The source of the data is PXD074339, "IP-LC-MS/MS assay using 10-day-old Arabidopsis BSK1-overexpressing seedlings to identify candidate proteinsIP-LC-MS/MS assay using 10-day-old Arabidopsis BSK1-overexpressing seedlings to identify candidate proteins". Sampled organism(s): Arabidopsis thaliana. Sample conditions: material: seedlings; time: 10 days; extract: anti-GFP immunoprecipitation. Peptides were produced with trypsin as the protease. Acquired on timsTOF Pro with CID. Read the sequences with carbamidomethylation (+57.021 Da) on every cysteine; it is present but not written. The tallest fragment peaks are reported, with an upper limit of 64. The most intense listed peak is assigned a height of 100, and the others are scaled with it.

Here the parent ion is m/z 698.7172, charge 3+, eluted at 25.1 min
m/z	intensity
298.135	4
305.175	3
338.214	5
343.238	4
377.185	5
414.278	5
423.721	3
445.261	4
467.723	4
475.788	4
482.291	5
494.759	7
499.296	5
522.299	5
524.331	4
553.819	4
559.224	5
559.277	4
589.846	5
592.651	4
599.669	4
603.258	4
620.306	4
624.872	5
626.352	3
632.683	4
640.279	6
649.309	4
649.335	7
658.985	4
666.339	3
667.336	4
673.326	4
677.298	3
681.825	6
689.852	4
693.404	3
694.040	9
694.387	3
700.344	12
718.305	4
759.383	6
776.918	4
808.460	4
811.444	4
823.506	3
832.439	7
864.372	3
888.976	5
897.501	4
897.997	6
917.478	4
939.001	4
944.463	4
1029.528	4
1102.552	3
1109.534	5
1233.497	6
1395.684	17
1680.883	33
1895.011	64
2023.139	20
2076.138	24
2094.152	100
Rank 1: AKTLGATHIVNAAKEDAVER, probability 90%
PTMs: none
Formula: C89H152N28O30
Theoretical neutral mass: 2093.1229 Da
Intensity explained: 59%
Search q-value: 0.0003
Measured neutral mass: 2093.130 Da
Assigned peaks:
298.135	4	?
305.175	3	?
338.214	5	?
343.238	4	KTL internal
377.185	5	?
414.278	5	b_4
423.721	3	y_7^2+
445.261	4	?
467.723	4	?
475.788	4	?
482.291	5	?
494.759	7	y_9^2+
499.296	5	?
522.299	5	?
524.331	4	b_6-18
553.819	4	b_11^2+
559.224	5	?
559.277	4	?
589.846	5	?
592.651	4	?
599.669	4	?
603.258	4	?
620.306	4	?
624.872	5	b_13^2+
626.352	3	b_7-17
632.683	4	?
640.279	6	?
649.309	4	?
649.335	7	y_12-17^2+
658.985	4	?
666.339	3	?
667.336	4	?
673.326	4	?
677.298	3	?
681.825	6	?
689.852	4	?
693.404	3	?
694.040	9	?
694.387	3	?
700.344	12	y_6-18
718.305	4	?
759.383	6	?
776.918	4	y_14^2+
808.460	4	?
811.444	4	?
823.506	3	?
832.439	7	y_16-17^2+
864.372	3	?
888.976	5	y_17-17^2+
897.501	4	y_17^2+
897.997	6	y_17^2+ 13C
917.478	4	y_8
939.001	4	y_18-18^2+
944.463	4	?
1029.528	4	?
1102.552	3	y_10
1109.534	5	?
1233.497	6	?
1395.684	17	?
1680.883	33	y_16
1895.011	64	y_18
2023.139	20	y_19
2076.138	24	?
2094.152	100	precursor